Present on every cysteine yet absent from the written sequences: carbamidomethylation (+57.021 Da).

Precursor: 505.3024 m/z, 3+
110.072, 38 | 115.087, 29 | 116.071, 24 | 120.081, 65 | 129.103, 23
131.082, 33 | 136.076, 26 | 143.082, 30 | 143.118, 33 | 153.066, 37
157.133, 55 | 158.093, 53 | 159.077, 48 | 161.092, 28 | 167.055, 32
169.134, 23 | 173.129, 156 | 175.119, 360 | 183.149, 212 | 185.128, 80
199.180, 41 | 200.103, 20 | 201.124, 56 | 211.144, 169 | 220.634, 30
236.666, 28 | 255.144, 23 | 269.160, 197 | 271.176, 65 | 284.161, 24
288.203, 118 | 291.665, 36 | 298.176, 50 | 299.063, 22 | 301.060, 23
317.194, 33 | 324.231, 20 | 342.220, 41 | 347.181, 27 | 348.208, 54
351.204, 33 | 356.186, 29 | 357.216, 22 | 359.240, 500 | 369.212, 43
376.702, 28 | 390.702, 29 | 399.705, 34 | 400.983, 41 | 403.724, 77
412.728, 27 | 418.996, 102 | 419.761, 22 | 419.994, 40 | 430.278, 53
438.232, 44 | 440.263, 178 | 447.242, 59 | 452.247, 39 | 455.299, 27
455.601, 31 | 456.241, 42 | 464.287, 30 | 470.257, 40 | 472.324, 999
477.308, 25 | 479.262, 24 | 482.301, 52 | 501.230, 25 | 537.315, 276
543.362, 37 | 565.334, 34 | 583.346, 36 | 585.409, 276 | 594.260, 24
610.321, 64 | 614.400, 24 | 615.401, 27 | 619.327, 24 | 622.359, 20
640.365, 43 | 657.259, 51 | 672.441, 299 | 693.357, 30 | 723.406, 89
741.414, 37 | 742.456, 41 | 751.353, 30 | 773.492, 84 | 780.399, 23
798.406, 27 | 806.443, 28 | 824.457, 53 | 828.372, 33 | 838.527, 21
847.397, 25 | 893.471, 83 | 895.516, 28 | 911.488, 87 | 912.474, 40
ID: IPISATGTTSILALR
Confidence: 0.99
Modified residues: none
Elemental formula: C67H120N18O21
Protein: Nucleotide-binding protein (FRAAL6506, Q0RBQ5)
Neutral mass: 1512.885 Da
Order not shown by the fragments: I1-P2, S4-A5
Ion assignments: 131.08 [SA-CO internal]; 157.13 [LA-CO internal]; 158.09 [y1-NH3]; 159.08 [SA internal]; 173.13 [IS-CO internal]; 175.12 [y1]; 183.15 [a2]; 185.13 [LA internal]; 201.12 [IS internal]; 211.14 [b2]; 236.67 [y4++]; 271.18 [y2-NH3]; 288.20 [y2]; 298.18 [PIS internal]; 324.23 [b3]; 359.24 [y3]; 369.21 [PISA internal]; 455.30 [y4-NH3]; 464.29 [b5-H2O]; 472.32 [y4]; 482.30 [b5]; 565.33 [b6-H2O]; 583.35 [b6]; 585.41 [y5]; 622.36 [b7-H2O]; 640.37 [b7]; 672.44 [y6]; 723.41 [b8-H2O]; 741.41 [b8]; 773.49 [y7]; 824.46 [b9-H2O]; 911.49 [b10-H2O]

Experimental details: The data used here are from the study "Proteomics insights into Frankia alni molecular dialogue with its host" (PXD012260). The analysed material came from Frankia alni ACN14a. Conditions of this sample: strain: ACN14a. The proteins underwent trypsin digestion. Spectra from Q Exactive.